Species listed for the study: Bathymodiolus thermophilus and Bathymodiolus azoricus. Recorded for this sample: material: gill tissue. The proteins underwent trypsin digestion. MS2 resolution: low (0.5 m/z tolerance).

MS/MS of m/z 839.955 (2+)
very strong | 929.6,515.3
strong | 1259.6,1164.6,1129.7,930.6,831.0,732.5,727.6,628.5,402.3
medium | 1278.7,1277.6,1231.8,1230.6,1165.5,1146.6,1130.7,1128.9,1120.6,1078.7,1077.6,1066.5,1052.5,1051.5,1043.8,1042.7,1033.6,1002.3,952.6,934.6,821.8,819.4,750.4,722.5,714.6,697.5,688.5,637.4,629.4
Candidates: {"GIDYTSISDVIINLR": "99%"}
Mods: none
Molecular formula: C74H123N19O25
Explained intensity: 77%
Bonds covered: 9 of 14
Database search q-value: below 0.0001
Measured neutral mass: 1677.895 Da
Residues the ladder does not order: G1-D3, S8-D9, N13-R15
Matched peaks:
* 402.3 = y3
* 515.3 = y4
* 628.5 = y5
* 629.4 = y5+i
* 637.4 = b6
* 697.5 = y12(2+)
* 727.6 = y6
* 750.4 = b7
* 819.4 = b8-18
* 831.0 = prec-18(2+)
* 929.6 = y8
* 930.6 = y8+i
* 952.6 = b9
* 1042.7 = y9
* 1051.5 = b10
* 1129.7 = y10
* 1130.7 = y10+i
* 1146.6 = b11-18
* 1164.6 = b11
* 1165.5 = b11+i
* 1230.6 = y11
* 1231.8 = y11+i
* 1259.6 = b12-18
* 1277.6 = b12
* 1278.7 = b12+i